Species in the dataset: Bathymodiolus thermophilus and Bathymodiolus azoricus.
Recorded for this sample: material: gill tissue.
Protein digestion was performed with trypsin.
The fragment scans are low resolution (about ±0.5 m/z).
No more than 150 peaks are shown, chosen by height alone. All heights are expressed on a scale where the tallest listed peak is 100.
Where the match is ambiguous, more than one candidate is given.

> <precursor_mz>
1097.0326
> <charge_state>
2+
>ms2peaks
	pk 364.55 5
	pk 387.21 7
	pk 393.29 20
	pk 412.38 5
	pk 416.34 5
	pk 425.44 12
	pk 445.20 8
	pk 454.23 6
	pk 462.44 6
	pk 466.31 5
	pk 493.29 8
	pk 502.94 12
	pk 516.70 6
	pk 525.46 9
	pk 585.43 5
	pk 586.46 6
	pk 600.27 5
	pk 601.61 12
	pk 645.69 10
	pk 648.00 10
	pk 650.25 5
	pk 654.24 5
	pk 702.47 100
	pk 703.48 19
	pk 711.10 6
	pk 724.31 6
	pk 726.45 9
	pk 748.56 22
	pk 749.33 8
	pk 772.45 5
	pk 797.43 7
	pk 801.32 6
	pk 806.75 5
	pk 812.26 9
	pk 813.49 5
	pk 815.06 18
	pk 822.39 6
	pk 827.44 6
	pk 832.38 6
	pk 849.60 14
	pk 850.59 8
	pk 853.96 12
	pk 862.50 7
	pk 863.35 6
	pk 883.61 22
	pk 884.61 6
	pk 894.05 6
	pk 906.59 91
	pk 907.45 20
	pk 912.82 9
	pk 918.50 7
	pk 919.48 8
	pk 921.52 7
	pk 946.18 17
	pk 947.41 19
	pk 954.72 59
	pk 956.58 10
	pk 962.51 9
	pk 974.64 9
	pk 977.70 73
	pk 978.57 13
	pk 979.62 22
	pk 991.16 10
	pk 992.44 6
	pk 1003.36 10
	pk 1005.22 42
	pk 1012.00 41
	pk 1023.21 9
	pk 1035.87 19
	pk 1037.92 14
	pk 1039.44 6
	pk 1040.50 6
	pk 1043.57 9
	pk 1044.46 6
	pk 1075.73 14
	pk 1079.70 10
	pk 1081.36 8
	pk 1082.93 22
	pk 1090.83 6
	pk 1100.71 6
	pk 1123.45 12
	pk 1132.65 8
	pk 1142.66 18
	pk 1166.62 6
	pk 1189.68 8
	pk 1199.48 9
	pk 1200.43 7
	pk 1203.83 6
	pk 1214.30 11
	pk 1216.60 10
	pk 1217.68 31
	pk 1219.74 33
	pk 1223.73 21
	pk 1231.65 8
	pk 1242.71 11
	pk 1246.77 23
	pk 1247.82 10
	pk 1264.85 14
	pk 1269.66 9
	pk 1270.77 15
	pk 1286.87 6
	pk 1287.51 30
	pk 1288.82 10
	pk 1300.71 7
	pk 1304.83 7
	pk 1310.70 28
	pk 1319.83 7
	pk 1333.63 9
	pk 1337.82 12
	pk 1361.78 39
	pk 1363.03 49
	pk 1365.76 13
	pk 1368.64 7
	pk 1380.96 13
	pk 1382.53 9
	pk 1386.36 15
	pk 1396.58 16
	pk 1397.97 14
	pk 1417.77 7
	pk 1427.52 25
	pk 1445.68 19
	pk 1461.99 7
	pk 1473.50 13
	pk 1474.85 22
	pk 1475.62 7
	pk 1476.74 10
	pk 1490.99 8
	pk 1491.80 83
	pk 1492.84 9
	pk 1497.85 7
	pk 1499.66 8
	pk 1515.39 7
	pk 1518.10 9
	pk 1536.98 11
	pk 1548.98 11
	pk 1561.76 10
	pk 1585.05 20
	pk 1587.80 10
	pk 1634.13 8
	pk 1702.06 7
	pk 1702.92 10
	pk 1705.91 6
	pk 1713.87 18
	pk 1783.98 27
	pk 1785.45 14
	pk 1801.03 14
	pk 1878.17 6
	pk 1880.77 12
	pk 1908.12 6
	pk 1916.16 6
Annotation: 393.29 [y(3)+] | 702.47 [y(6)+] | 849.60 [y(7)+] | 906.59 [y(8)+] | 977.70 [y(9)+] | 1090.83 [y(10)+] | 1189.68 [y(11)+] | 1246.77 [y(12)+] | 1361.78 [y(13)+] | 1490.99 [y(14)+] | 883.61 [y(16)++] | 1012.00 [y(18)++] | 832.38 [b(7)+] | 947.41 [b(8)+] | 1216.60 [b(11)+] | 1491.80 [b(14)+] | 1801.03 [b(17)+] | 1269.66 [b(12)-H2O+] | 1783.98 [b(17)-NH3+] | 919.48 [a(8)+] | 850.59 [y(7)+ iso1] | 907.45 [y(8)+ iso1] | 978.57 [y(9)+ iso1] | 1247.82 [y(12)+ iso1] | 1492.84 [b(14)+ iso1]
Best candidate: GIQEQM[Oxidation]EN[Deamidated]GVLAGFPLVDMK
Probability correct: 98%
Calculated monoisotopic mass: 2192.0493 Da
Backbone bonds with an ion: 12 of 19
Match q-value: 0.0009
Measured neutral mass: 2192.051 Da